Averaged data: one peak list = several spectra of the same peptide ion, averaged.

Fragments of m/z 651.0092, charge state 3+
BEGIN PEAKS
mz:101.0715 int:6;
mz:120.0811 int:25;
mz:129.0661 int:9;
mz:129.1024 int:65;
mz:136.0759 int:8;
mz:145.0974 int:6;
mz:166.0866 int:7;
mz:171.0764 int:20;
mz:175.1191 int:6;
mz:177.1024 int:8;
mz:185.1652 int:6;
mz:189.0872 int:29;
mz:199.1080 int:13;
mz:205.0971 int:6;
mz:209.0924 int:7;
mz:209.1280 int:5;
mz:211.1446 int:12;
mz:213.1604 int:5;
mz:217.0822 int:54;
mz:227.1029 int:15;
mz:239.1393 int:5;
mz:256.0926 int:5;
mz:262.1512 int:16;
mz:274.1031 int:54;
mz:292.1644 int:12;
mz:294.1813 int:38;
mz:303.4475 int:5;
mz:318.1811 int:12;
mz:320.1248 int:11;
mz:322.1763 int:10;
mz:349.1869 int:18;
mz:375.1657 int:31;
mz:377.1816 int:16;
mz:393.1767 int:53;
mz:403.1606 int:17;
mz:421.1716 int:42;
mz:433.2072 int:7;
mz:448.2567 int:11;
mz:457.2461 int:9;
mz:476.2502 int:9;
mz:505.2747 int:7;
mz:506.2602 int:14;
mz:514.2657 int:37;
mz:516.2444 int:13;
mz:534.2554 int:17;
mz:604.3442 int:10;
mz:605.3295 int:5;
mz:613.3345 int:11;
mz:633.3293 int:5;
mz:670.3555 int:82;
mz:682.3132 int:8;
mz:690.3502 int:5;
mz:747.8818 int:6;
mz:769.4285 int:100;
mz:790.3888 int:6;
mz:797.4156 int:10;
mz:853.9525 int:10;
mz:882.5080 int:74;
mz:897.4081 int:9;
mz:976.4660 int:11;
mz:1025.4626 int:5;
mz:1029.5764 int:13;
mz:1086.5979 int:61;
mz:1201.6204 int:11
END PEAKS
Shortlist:
  TT[+42.0106]LVDKLLQQSGTFDSR (confidence 90%)
Modified residues: acetylation on T2; Chemical formula: C84H139N23O30; Bond coverage: 9 of 16; Residues the ladder does not order: T1-T2, D5-L8, Q10-S11, G12-F14
Labelled peaks: y1 at 175.1191, y2 at 262.1512, y3 at 377.1816, y6 at 682.3132, y8 at 897.4081, y9 at 1025.4626, y13++ at 747.8818, y14++ at 797.4156, y15++ at 853.9525, b2-H2O at 227.1029, immonium Q at 101.0715, immonium F at 120.0811

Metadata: Biological source: Escherichia coli. Dissociation method: HCD.